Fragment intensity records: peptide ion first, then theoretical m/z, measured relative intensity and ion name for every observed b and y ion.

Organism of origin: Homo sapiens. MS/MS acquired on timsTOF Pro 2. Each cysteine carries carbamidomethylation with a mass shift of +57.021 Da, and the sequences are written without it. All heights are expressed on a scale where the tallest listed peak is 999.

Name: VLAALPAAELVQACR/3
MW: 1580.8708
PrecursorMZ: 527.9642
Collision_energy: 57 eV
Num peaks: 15
175.119 357 y1
213.160 745 b2
284.197 452 b3
335.150 159 y2
355.234 531 b4
406.187 365 y3
468.318 626 b5
534.245 999 y4
633.314 539 y5
636.408 341 b7
746.398 824 y6
875.440 523 y7
946.477 325 y8
1017.515 793 y9
1114.567 349 y10

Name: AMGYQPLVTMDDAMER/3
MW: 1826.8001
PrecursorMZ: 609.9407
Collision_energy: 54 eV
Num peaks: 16
260.106 662 b3
423.170 999 b4
434.170 642 y7^2+
435.202 306 y3
506.239 581 y4
551.228 520 b5
621.266 357 y5
736.293 500 y6
761.365 459 b7
860.433 520 b8
867.333 520 y7
968.381 367 y8
1067.450 693 y9
1180.534 500 y10
1207.549 296 b11
1277.586 306 y11

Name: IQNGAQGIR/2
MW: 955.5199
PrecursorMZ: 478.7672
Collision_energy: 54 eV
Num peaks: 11
175.119 584 y1
242.150 399 b2
288.203 345 y2
345.224 494 y3
413.214 292 b4
473.283 664 y4
484.251 308 b5
544.320 473 y5
601.342 723 y6
715.385 999 y7
843.443 244 y8